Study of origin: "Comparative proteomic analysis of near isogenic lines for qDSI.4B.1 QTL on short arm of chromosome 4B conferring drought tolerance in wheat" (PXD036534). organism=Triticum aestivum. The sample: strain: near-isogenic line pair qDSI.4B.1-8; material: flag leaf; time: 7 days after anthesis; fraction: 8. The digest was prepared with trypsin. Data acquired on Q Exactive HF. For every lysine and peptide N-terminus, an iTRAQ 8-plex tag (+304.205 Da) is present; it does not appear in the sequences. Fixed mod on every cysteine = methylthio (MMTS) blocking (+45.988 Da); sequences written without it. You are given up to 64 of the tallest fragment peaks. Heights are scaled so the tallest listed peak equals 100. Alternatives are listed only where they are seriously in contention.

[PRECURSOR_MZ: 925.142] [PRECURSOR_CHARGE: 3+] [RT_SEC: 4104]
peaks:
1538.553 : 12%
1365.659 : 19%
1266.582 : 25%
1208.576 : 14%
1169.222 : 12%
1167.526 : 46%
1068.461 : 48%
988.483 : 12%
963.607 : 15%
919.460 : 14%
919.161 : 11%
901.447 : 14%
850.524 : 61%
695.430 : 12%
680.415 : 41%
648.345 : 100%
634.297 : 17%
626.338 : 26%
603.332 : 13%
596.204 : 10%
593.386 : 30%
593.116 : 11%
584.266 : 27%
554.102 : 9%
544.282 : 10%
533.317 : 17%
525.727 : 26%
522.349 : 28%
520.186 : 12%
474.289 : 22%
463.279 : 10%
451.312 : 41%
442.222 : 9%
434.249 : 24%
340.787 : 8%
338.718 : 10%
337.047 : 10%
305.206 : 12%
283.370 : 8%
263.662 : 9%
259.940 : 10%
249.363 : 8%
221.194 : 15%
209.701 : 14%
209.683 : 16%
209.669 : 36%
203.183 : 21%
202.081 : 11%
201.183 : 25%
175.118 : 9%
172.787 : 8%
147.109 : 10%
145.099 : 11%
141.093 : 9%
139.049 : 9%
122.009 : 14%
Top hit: EVDPSSCVVVEDSNIGLSAAK - confident, 99%
Modified residues: only the fixed ones
Molecular formula: C103[13C]14H197N29[15N]2O41S2
Calculated mass: 2772.4135 Da
Share of listed intensity explained: 51%
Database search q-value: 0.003
Neutral mass: 2772.404 Da
Cleavage: one end was not made by the enzyme
Residues whose order the peaks leave open: P4-S6, E11-N14, G16-L17
Assignments: int(SN) (202.081), b1 (434.249), y1 (451.312), int(PSSCV) (520.186), y2 (522.349), b2 (533.317), y3 (593.386), b3 (648.345), y4 (680.415), y6 (850.524), b6-H2O (901.447), b6 (919.460), y7 (963.607), b7 (1068.461), b8 (1167.526), b9 (1266.582), b10 (1365.659)